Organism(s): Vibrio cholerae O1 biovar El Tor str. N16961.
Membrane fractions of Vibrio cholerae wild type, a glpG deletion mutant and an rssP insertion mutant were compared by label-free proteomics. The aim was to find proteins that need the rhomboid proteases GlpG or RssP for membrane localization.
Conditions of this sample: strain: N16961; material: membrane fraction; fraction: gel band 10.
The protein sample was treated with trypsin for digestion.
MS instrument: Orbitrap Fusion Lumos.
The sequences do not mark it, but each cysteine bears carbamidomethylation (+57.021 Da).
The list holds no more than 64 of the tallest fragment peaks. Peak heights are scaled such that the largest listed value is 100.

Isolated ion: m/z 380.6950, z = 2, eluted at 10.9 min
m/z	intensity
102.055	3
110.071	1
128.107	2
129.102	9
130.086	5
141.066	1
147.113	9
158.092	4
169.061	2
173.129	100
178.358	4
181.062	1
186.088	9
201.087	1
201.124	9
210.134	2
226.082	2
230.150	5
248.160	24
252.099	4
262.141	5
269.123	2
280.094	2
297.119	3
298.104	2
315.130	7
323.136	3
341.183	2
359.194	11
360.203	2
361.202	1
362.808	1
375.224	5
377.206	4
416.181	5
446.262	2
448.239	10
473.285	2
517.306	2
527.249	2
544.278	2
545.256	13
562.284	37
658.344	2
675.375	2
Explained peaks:
147.113	y1 +K
262.141	y2 +D
375.224	y3 +L
446.262	y4 +A
315.130	b3 +ENA
129.102	y1-H2O
130.086	y1-NH3
226.082	b2-H2O
297.119	b3-H2O
298.104	b3-NH3
102.055	a1
Possible sequences:
- ENAALDK	0.90
Elemental formula: C31H53N9O13
Theoretical neutral mass: 759.3763 Da
Explained intensity: 16%
Cleavages seen: 4 of 6
Protein match: Na(+)-translocating NADH-quinone reductase subunit C (nqrC, P0C6E0)
Protein positions: 39-45
Measured neutral mass: 759.375 Da